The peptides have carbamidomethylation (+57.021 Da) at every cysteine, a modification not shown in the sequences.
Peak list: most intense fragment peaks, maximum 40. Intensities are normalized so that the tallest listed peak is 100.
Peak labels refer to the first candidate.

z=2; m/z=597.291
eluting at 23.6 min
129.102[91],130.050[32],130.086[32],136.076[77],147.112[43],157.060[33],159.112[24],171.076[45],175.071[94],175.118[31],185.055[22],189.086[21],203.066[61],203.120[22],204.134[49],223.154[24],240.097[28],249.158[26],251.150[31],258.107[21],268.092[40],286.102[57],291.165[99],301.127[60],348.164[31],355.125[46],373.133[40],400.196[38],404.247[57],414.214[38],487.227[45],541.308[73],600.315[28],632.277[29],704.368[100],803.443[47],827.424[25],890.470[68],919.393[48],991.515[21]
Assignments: 704.368 (y6) | 291.165 (y3) | 175.071 (a2) | 129.102 (y1-18) | 136.076 (immonium Y) | 541.308 (y5) | 890.470 (y8) | 203.066 (b2) | 301.127 (internal YH) | 404.247 (y4) | 286.102 (b3-18) | 204.134 (y2) | 803.443 (y7) | 487.227 (internal SVYH) | 171.076 (internal ST-18) | 147.112 (y1) | 373.133 (b4-18) | 414.214 (internal YHI) | 400.196 (internal VYH) | 130.086 (y1-17) | 251.150 (internal HI) | 223.154 (internal HI-28) | 185.055 (b2-18) | 189.086 (internal ST) | 991.515 (y9)
First choice: DSTSVYHISGK (secure)
Mods: none
Calculated monoisotopic mass: 1192.5724 Da
Matched intensity: 74%
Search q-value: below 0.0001
From protein: Structural maintenance of chromosomes protein 4 (Smc4, Q8CG47)
Protein positions: 190-200
Organism: Mus musculus
Measured neutral mass: 1192.567 Da
Order not shown by the fragments: D1-S2

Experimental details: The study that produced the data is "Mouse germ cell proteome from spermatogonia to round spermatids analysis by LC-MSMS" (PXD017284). Sample origin: Mus musculus. The proteins underwent trypsin digestion. Fragmentation: HCD; instrument: Q Exactive HF.